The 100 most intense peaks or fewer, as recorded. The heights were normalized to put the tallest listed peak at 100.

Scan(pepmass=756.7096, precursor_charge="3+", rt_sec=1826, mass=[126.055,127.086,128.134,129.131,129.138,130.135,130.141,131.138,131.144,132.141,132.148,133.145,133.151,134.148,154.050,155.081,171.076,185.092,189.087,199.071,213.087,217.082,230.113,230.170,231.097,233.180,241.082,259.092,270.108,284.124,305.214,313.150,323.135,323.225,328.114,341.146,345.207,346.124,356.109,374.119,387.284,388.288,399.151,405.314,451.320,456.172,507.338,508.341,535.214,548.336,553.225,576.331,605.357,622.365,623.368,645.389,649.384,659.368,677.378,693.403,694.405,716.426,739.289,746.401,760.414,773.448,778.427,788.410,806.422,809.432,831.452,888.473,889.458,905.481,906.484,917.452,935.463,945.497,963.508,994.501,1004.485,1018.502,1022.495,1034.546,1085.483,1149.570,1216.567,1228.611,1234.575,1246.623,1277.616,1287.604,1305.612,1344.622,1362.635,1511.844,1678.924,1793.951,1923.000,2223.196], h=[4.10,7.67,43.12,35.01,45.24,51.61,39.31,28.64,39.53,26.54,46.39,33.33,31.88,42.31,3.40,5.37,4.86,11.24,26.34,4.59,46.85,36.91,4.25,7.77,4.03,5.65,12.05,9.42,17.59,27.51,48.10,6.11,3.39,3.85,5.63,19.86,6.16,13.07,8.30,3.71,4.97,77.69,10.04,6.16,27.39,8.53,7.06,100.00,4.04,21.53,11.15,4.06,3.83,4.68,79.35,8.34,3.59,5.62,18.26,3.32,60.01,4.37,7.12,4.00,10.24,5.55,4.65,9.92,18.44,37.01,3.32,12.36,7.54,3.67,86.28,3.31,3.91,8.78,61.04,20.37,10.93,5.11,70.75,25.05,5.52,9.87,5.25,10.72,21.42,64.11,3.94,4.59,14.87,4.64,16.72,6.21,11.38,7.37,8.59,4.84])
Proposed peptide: SEEEDK(tmtpro)PDAGPDADGK(tmtpro)
Reliability: 99%
PTMs: a TMTpro tag on K6 and a TMTpro tag on K16
Formula: C82[13C]14H152N20[15N]4O38
Cleavages seen: 14 of 15
Source protein: A-kinase anchor protein 12 (Akap12, Q5QD51)
Location: 1466-1481
Taxon: Rattus norvegicus
Measured neutral mass: 2267.107 Da
Residues the ladder does not order: S1-E2
Fragment ions:
451.32: y1
508.34: y2
623.37: y3
694.41: y4
809.43: y5
906.48: y6
963.51: y7
1034.55: y8
1149.57: y9
1246.62: y10
1678.92: y11
1793.95: y12
1923.00: y13
217.08: b2
346.12: b3
1022.50: b6
1234.58: b8
1305.61: b9
1362.64: b10
605.36: y3-18
677.38: y4-17
888.47: y6-18
889.46: y6-17
945.50: y7-18
1228.61: y10-18
831.45: y11-17^2
199.07: b2-18
328.11: b3-18
1004.49: b6-18
1216.57: b8-18
1287.60: b9-18
1344.62: b10-18
189.09: a2
994.50: a6
1277.62: a9
127.09: GP-28 internal
155.08: GP internal
185.09: PD-28 internal
213.09: PD internal
231.10: EE-28 internal
241.08: EE-18 internal
259.09: EE internal
270.11: GPD internal
284.12: PDA internal
341.15: PDAG internal
356.11: EED-18 internal
374.12: EED internal
399.15: PDAD internal
456.17: PDADG internal
548.34: DK(tmtpro) internal
553.23: PDAGPD internal
645.39: DK(tmtpro)P internal
716.43: K(tmtpro)PDA internal
760.41: DK(tmtpro)PD internal
806.42: EEDK(tmtpro) internal
305.21: tag ion
128.13: reporter ion
129.13: reporter ion
129.14: reporter ion
130.14: reporter ion
130.14: reporter ion
131.14: reporter ion
131.14: reporter ion
132.14: reporter ion
132.15: reporter ion
133.15: reporter ion
133.15: reporter ion
134.15: reporter ion

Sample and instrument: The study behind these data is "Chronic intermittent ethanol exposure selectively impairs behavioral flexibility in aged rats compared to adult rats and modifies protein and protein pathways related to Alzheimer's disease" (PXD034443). Sample organism: Rattus norvegicus. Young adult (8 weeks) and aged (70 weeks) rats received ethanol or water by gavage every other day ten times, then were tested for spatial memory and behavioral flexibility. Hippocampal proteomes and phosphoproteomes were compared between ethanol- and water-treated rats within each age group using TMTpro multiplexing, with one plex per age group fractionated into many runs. Recorded for this sample: material: hippocampus; time: aged (70 weeks old at start); tmt mix: ethanol gavage and water gavage rats; fraction: 23. Protease used: trypsin. Instrument of acquisition: Q Exactive HF.